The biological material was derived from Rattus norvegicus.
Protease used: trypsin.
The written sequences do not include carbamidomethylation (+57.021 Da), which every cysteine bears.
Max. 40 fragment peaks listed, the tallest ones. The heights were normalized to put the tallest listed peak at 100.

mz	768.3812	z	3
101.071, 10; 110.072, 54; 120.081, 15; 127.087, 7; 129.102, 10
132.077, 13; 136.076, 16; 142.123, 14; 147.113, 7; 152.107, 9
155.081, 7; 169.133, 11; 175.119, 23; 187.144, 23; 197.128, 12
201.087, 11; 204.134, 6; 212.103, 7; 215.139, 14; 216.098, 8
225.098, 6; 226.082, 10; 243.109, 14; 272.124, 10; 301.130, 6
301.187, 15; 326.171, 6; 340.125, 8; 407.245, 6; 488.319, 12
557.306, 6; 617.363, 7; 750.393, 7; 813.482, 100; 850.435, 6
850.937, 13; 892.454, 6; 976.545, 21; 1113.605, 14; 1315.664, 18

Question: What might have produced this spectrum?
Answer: LTNQM(ox)AEAISDHYPVEVTLR (prob. 99%)

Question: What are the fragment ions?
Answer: {"Imm-Q": 101.07, "Imm-H": 110.07, "Imm-Y": 136.08, "y1": 175.12, "a2": 187.14, "b2-H2O": 197.13, "internal AE": 201.09, "b2": 215.14, "internal TN": 216.10, "internal NQ": 243.11, "internal AEA": 272.12, "internal HY": 301.13, "a3": 301.19, "internal PVE": 326.17, "internal SDH": 340.13, "y7++": 407.25, "y4": 488.32, "y9++": 557.31, "y5": 617.36, "y13++": 750.39, "y7": 813.48, "y15++": 850.44, "y15++ isotope": 850.94, "y8": 976.55, "y9": 1113.61, "y11": 1315.66}

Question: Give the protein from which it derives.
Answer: Deoxyribonuclease-1 (Dnase1, P21704), residues 263 to 282.